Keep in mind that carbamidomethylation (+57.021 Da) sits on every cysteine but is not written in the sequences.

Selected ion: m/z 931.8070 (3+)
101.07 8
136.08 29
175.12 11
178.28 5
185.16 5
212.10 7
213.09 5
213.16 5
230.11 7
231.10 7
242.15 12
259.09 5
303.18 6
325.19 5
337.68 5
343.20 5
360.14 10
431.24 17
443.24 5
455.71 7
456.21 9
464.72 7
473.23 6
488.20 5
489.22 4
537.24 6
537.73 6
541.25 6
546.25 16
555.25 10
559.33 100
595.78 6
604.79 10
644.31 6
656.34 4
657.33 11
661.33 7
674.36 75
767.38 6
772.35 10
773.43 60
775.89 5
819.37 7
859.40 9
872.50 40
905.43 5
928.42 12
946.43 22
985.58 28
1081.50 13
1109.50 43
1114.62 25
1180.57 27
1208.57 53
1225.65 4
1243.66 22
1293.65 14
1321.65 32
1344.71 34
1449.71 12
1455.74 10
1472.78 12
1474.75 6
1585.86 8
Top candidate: GRTQGGSQSSYVLQTEELVVN(+0.98)KQQR [75%] / something unlisted [25%]
Peaks accounted for:
101.07 8 imm. Q
136.08 29 imm. Y
175.12 11 y1
178.28 5 unassigned
185.16 5 internal VL-CO
212.10 7 internal TQ-H2O
213.09 5 internal TE-H2O
213.16 5 internal VL
230.11 7 internal TQ
231.10 7 internal TE
242.15 12 internal LQ
259.09 5 internal EE
303.18 6 y2
325.19 5 internal LQT-H2O
337.68 5 y5^2
343.20 5 internal LQT
360.14 10 internal TEE
431.24 17 y3
443.24 5 b4
455.71 7 unassigned
456.21 9 unassigned
464.72 7 b10-H2O^2
473.23 6 internal TEEL
488.20 5 internal QTEE
489.22 4 unassigned
537.24 6 unassigned
537.73 6 unassigned
541.25 6 unassigned
546.25 16 b11-H2O^2
555.25 10 b11^2
559.33 100 y4
595.78 6 b12-H2O^2
604.79 10 b12^2
644.31 6 b7
656.34 4 unassigned
657.33 11 y5-NH3
661.33 7 b13^2
674.36 75 y5
767.38 6 unassigned
772.35 10 unassigned
773.43 60 y6
775.89 5 b15^2
819.37 7 unassigned
859.40 9 b9
872.50 40 y7
905.43 5 unassigned
928.42 12 b10-H2O
946.43 22 b10
985.58 28 y8
1081.50 13 a11
1109.50 43 b11
1114.62 25 y9
1180.57 27 a12
1208.57 53 b12
1225.65 4 y10-H2O
1243.66 22 y10
1293.65 14 a13
1321.65 32 b13
1344.71 34 y11
1449.71 12 b14
1455.74 10 y12-NH3
1472.78 12 y12
1474.75 6 unassigned
1585.86 8 y13

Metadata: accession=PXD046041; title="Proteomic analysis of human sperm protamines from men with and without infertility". This one is from Homo sapiens. Experimental condition: material: sperm; extract: acid-extracted protamines, gel bands of protamine 1 and 2. Protease for the digest: trypsin. Spectrometer: Orbitrap Fusion Lumos.